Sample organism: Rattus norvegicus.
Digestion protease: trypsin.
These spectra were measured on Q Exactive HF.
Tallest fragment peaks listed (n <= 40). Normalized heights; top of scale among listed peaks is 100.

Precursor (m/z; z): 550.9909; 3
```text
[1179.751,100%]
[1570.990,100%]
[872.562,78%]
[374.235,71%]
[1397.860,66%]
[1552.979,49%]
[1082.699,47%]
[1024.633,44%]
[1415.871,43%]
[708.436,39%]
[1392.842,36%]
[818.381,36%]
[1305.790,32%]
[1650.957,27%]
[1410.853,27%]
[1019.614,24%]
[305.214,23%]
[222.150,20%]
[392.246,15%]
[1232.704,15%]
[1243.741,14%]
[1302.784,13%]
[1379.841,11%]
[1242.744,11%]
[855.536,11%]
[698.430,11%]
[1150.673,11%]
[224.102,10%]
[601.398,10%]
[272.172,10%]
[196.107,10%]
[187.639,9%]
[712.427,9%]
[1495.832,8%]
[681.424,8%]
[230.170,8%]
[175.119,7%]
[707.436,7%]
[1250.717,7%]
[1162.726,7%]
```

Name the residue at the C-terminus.
Residue: arginine (R).

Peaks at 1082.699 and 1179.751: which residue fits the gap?
The observed gap, 97.052, agrees with the residue mass of proline (P), 97.053.

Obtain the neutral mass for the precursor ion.
In daltons, 1649.951, from (m/z − 1.00728) × 3.

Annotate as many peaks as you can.
y(1) = 175.119 | y(2) = 272.172 | y(5) = 872.562 | y(7) = 1082.699 | y(8) = 1179.751 | y(5)-17 = 855.536 | y(8)-17 = 1162.726 | b(4)-98 = 681.424 | prec = 1650.957 | PAK[TMTpro] internal = 601.398 | cleaved tag = 305.214

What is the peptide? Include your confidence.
{"[TMTpro]-S[Phospho]PPIPAK[TMTpro]PR": "confident, 99%"}

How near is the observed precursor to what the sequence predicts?
Error -0.4 ppm vs. calculated m/z 550.9911.